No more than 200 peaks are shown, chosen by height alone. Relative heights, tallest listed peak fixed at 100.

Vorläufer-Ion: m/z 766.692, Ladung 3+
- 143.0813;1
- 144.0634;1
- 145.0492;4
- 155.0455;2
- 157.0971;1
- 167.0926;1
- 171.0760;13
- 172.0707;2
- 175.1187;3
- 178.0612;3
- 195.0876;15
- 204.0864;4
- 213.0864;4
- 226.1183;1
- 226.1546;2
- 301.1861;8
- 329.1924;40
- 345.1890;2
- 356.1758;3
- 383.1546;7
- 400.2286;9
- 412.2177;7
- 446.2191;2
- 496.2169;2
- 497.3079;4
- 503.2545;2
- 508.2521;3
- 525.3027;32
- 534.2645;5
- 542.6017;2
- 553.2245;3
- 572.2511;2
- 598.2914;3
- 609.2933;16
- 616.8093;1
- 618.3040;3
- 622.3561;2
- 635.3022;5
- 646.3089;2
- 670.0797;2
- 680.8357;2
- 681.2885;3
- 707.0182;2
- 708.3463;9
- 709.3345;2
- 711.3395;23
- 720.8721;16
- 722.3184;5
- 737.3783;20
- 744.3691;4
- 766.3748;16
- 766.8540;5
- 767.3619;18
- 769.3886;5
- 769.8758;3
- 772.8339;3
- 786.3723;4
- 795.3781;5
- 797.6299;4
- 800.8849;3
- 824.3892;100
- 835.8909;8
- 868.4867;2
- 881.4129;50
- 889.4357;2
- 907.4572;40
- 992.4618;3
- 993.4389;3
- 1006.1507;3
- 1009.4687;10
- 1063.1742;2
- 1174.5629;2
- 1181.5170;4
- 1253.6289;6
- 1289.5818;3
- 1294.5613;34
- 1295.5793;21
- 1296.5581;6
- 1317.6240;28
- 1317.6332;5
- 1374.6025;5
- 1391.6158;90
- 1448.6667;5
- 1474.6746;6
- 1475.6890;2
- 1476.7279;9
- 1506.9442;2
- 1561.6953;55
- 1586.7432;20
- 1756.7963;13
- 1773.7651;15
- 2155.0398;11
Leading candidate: APKDIPDP(ox)GPP(ox)GDQGP(ox)P(ox)GPDGPR [70%]
Assigned peaks: 175.1187 [y1]; 329.1924 [y3]; 598.2914 [y6]; 711.3395 [y7]; 356.1758 [y7^2]; 824.3892 [y8]; 881.4129 [y9]; 1009.4687 [y10]; 1181.5170 [y12]; 1294.5613 [y13]; 1391.6158 [y14]; 1561.6953 [y16]; 1773.7651 [y18]; 412.2177 [b4]; 525.3027 [b5]; 622.3561 [b6]; 737.3783 [b7]; 907.4572 [b9]; 1174.5629 [b12]; 1289.5818 [b13]; 709.3345 [b14^2]; 1474.6746 [b15]; 1374.6025 [y14-NH3]; 772.8339 [y16-NH3^2]; 889.4357 [b9-H2O]; 497.3079 [a5]; 143.0813 [P(ox)G-CO internal]; 171.0760 [P(ox)G internal]; 213.0864 [PD internal]; 226.1546 [PK internal]; 383.1546 [PDP(ox)G internal]; 553.2245 [P(ox)GPP(ox)GD internal]; 1475.6890 [b15 M+1]

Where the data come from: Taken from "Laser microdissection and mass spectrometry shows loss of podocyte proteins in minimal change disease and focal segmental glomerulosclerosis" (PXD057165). The origin of the sample is Homo sapiens. Proteolysis was carried out with trypsin. The instrument in this experiment was Q Exactive.